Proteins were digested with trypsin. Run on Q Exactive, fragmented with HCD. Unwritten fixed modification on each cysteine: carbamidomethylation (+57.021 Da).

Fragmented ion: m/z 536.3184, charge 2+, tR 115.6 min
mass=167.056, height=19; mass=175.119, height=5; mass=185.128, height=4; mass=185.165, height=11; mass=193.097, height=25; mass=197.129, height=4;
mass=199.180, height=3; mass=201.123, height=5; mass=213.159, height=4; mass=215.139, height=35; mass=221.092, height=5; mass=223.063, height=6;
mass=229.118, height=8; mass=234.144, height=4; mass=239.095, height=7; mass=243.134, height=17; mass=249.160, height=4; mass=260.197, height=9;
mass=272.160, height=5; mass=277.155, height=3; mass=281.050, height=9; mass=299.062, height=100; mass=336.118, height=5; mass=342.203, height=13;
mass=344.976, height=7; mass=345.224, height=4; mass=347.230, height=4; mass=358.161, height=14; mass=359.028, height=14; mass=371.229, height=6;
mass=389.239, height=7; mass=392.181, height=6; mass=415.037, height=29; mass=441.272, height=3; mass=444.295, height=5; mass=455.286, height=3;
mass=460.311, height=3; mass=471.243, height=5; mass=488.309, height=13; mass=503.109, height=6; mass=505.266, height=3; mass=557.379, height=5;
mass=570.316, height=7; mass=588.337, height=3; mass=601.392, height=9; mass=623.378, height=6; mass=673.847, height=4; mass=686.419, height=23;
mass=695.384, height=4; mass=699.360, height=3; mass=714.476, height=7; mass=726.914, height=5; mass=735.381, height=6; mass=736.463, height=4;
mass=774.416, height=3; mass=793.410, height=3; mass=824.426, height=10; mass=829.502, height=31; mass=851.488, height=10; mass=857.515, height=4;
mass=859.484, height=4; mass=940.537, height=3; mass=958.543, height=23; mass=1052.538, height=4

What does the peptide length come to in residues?
Length: 9 residues.

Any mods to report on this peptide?
No.

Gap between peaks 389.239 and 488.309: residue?
The observed gap, 99.070, agrees with the residue mass of valine (V), 99.068.

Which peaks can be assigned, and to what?
215.14: a(2)+; 243.13: b(2)+; 260.20: y(2)+; 342.20: DLI internal; 358.16: b(3)+; 371.23: y(3)-H2O+; 389.24: y(3)+; 441.27: DLIV internal; 455.29: LIVE internal; 471.24: b(4)+; 488.31: y(4)+; 601.39: y(5)+; 714.48: y(6)+; 829.50: y(7)+; 940.54: y(8)-H2O+; 958.54: y(8)+

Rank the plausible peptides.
{"IEDLIVELK": "confident, 99%"}

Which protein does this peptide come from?
Phosphate import ATP-binding protein PstB (pstB, O67154), residues 192 to 200.

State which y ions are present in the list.
y2, y3, y4, y5, y6, y7 and y8.

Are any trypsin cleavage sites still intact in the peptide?
Missed sites: 0.